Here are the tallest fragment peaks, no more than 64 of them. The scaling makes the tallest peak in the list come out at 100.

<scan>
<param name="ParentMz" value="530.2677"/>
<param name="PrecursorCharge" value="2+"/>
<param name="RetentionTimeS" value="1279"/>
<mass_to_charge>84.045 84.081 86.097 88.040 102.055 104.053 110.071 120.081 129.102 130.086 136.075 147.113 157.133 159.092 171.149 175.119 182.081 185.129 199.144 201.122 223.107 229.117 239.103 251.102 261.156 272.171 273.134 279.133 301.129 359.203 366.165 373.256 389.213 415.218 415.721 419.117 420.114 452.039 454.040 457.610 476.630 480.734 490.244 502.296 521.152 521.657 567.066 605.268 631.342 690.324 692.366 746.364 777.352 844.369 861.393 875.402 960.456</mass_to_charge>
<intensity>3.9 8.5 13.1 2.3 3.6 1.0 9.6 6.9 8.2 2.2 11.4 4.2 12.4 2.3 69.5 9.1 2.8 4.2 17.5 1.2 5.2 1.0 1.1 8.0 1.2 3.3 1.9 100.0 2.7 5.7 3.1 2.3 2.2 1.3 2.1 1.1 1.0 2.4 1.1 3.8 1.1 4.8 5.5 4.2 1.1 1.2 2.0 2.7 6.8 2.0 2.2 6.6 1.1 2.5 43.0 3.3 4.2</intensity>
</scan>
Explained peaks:
175.119 → y1 +R
373.256 → y3 +VV
502.296 → y4 +E
631.342 → y5 +E
746.364 → y6 +D
861.393 → y7 +N[+0.9840]
960.456 → y8 +V
480.734 → y8++
199.144 → b2 +VV
844.369 → y7-NH3
171.149 → a2
84.045 → imm. E-H2O
88.040 → imm. D
102.055 → imm. E
Candidates:
1. VVN[+0.9840]DEEVVR | confident, 99%
Modified residues: deamidation on N3
Formula: C44H74N12O18
Cleavages seen: 7 of 8

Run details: The sample analysed here came from Homo sapiens. Conditions of this sample: strain: K562; treatment: none (nuclear proteome); extract: nuclear extract, FASP digest; method: label-free, SAX fractionation; fraction: SAX pH 4. Digestion enzyme: trypsin. Method used for fragmentation: HCD.